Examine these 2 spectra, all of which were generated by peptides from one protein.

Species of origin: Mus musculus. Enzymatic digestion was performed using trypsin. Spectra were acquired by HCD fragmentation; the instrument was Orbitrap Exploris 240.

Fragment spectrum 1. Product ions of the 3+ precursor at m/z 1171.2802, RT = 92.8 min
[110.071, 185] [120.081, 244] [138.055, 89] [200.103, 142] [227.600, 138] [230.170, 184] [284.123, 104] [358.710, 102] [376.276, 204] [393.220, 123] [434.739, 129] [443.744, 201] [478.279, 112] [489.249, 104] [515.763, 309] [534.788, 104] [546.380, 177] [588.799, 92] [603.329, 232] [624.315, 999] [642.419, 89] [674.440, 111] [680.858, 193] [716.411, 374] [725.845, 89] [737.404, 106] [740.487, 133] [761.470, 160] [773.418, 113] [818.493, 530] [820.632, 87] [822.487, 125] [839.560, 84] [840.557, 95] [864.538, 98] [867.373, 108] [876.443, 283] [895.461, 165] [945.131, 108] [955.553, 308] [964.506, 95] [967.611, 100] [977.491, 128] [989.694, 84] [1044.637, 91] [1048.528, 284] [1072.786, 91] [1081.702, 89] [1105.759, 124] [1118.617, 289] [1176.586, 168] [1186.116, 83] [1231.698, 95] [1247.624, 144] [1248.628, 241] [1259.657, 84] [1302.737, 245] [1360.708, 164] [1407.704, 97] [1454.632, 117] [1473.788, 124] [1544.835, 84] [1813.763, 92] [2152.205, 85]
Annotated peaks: 376.276 y1 | 546.380 y3 | 674.440 y4 | 761.470 y5 | 818.493 y6 | 955.553 y7 | 478.279 y7^2+ | 1118.617 y8 | 1231.698 y9 | 1302.737 y10 | 603.329 b4 | 716.411 b5 | 876.443 b6 | 977.491 b7 | 1048.528 b8 | 1176.586 b9 | 1247.624 b10 | 1360.708 b11 | 1473.788 b12 | 1544.835 b13 | 1259.657 y22-NH3^2+ | 200.103 int(AQ) | 110.071 H immonium | 120.081 F immonium | 230.170 whole tag
Best candidate: [+229.1629]-ATSNIC[+57.0215]TAQALLANMAAMFAIYHGSQGLK[+229.1629] (0.99)

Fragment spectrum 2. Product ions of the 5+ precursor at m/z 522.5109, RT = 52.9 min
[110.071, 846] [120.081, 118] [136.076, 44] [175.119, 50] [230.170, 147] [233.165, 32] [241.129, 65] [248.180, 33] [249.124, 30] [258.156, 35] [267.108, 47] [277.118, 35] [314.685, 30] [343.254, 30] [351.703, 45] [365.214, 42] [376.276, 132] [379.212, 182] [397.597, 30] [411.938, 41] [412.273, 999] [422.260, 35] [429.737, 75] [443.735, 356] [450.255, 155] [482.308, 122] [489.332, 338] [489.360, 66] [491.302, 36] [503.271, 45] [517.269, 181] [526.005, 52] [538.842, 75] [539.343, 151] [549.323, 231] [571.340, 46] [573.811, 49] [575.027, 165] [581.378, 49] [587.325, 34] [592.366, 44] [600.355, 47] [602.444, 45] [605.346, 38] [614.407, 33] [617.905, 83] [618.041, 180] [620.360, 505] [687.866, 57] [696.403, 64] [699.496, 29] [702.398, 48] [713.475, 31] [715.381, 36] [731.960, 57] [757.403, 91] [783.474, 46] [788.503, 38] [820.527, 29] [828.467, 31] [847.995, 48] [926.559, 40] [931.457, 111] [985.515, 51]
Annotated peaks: 376.276 y1 | 489.332 y4^2+ | 617.905 y6^2+ | 412.273 y6^3+ | 731.960 y8^2+ | 788.503 y9^2+ | 526.005 y9^3+ | 575.027 y10^3+ | 926.559 y11^2+ | 618.041 y11^3+ | 450.255 b2 | 549.323 b3 | 620.360 b4 | 379.212 b5^2+ | 443.735 b6^2+ | 517.269 b7^2+ | 573.811 b8^2+ | 687.866 b10^2+ | 422.260 a2 | 592.366 a4 | 249.124 int(EF-CO) | 258.156 int(TR) | 267.108 int(HE) | 277.118 int(EF) | 110.071 H immonium | 120.081 F immonium | 136.076 Y immonium | 230.170 whole tag
Best candidate: [+229.1629]-GYVAHEFILDTRPFK[+229.1629]K[+229.1629] (0.99)

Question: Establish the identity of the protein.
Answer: Glycine dehydrogenase (decarboxylating), mitochondrial (Gldc, Q91W43).

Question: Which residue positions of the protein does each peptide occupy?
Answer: ATSNICTAQALLANMAAMFAIYHGSQGLK (382-410), GYVAHEFILDTRPFKK (862-877).

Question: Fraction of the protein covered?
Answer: Coverage by residue: 45 of 1025 (4%).